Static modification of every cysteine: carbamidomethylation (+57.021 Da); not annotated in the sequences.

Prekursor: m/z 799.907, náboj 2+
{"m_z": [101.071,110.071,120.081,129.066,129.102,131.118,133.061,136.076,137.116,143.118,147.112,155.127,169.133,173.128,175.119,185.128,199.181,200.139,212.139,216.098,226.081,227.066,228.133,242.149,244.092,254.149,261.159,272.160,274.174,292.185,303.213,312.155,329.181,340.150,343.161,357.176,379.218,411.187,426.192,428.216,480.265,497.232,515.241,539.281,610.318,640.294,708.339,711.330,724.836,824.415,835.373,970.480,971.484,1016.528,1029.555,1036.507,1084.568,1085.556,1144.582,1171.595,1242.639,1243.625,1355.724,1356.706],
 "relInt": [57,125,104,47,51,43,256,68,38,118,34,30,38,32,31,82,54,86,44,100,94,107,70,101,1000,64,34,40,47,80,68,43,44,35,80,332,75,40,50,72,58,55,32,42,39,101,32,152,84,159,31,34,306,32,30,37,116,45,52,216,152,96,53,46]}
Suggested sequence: DQLASIFLACTSHK[Label:13C(6)15N(2)] - 99%
Mods: a heavy SILAC label on K14 | Formula: C63[13C]6H111N17[15N]2O22S | Theoretical neutral mass: 1597.8014 Da | Matched intensity: 70% | Backbone bonds with an ion: 12 of 13 | Measured neutral mass: 1597.799 Da
Fragment ions: 101.071 = imm(Q); 110.071 = imm(H); 120.081 = imm(F); 137.116 = y1-18; 155.127 = y1; 185.128 = int LA; 216.098 = a2; 226.081 = b2-18; 227.066 = b2-17; 242.149 = int QL; 244.092 = b2; 254.149 = int LAS-18; 261.159 = int IF; 272.160 = int LAS; 274.174 = y2-18; 292.185 = y2; 329.181 = a3; 340.150 = b3-17; 357.176 = b3; 379.218 = y3; 411.187 = b4-17; 428.216 = b4; 480.265 = y4; 497.232 = b5-18; 515.241 = b5; 610.318 = b6-18; 640.294 = y5; 711.330 = y6; 824.415 = y7; 971.484 = y8; 1084.568 = y9; 1171.595 = y10; 1242.639 = y11; 1355.724 = y12

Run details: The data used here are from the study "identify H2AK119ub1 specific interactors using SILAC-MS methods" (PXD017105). The sample was sourced from Homo sapiens. Sample conditions: strain: HEK293T; material: nuclear extract pull-down; extract: mononucleosome pull-down, in-gel digest; bait: H2AK119ub1 mononucleosome and unmodified H2A mononucleosome mixed. Proteins were cut into peptides with trypsin. Data were collected with HCD fragmentation on Q Exactive.